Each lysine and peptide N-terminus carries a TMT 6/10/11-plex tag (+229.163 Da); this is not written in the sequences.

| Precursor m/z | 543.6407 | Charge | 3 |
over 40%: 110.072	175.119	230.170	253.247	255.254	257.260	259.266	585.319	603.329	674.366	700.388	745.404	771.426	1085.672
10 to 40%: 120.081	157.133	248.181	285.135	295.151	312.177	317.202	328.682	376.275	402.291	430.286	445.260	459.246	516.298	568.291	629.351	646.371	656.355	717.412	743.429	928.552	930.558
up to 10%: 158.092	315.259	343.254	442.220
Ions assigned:
175.119  y1
312.177  y2
459.246  y3
629.351  y5
700.388  y6
771.426  y7
445.260  b2
516.298  b3
603.329  b4
674.366  b5
745.404  b6
158.092  y1-NH3
295.151  y2-NH3
442.220  y3-NH3
585.319  b4-H2O
656.355  b5-H2O
646.371  a5
717.412  a6
285.135  internal FH
110.072  Imm-H
120.081  Imm-F
230.170  intact tag
ID: TNASAALAAGIFHR (confidence 0.99)
Modified residues: only the fixed ones; Molecular formula: C69[13C]4H118N21[15N]O20; Cleavages seen: 11 of 13; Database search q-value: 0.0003; Protein: Imidazole glycerol phosphate synthase hisHF (KIW84_054929, A0A9D4WXC4); Location: 546-559; Organism: Pisum sativum; Neutral mass: 1627.900 Da

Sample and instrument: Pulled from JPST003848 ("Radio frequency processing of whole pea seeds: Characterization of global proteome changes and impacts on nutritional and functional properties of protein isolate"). The sample was taken from Lathyrus oleraceus subsp. oleraceus. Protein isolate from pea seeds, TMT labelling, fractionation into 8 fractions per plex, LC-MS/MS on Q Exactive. Experimental condition: material: seed protein isolate. Digest: trypsin. Data acquired on Q Exactive.